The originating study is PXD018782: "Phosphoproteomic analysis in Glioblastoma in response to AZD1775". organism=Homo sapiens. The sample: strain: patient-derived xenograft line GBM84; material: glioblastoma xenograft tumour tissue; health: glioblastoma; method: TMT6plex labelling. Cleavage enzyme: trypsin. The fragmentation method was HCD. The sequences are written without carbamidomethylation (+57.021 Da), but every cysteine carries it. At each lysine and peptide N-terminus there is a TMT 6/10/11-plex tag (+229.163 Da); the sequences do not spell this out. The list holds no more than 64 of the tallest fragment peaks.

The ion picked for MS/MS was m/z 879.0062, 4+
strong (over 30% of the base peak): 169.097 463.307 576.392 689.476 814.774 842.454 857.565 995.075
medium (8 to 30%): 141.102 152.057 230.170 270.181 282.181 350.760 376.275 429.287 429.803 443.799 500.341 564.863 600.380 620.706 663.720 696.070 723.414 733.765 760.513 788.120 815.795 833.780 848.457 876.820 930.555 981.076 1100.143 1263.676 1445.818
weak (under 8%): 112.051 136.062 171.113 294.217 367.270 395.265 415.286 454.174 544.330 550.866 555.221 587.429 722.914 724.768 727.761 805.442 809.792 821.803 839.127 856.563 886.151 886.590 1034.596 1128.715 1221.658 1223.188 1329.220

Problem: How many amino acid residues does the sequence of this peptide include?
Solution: The peptide has 22 residues.

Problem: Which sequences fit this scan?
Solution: KLWLEAMDGKEPIY(ph)TLPAIISK
How sure: secure
Next best: nothing close

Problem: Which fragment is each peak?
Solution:
m/z 141.102: internal-PA-CO
m/z 169.097: internal-PA
m/z 230.170: tag ion
m/z 282.181: internal-LPA
m/z 294.217: b1²⁺
m/z 350.760: b2²⁺
m/z 376.275: y1
m/z 395.265: internal-LPAI
m/z 415.286: internal-GK
m/z 429.287: y6²⁺
m/z 443.799: b3²⁺
m/z 454.174: internal-PIY(ph)
m/z 463.307: y2
m/z 500.341: b4²⁺
m/z 544.330: internal-GKE
m/z 555.221: internal-PIY(ph)T
m/z 564.863: b5²⁺
m/z 576.392: y3
m/z 587.429: b1
m/z 600.380: b6²⁺
m/z 620.706: b10³⁺
m/z 663.720: b11³⁺
m/z 689.476: y4
m/z 696.070: b12³⁺
m/z 723.414: b8²⁺
m/z 733.765: b13³⁺
m/z 760.513: y5
m/z 814.774: b14³⁺
m/z 848.457: b15³⁺
m/z 857.565: y6
m/z 886.151: b16³⁺
m/z 886.590: b3
m/z 930.555: b10²⁺
m/z 995.075: b11²⁺
m/z 1034.596: y14²⁺
m/z 1100.143: b13²⁺
m/z 1128.715: b5
m/z 1221.658: b14²⁺
m/z 1263.676: b15-NH3²⁺
m/z 1445.818: b8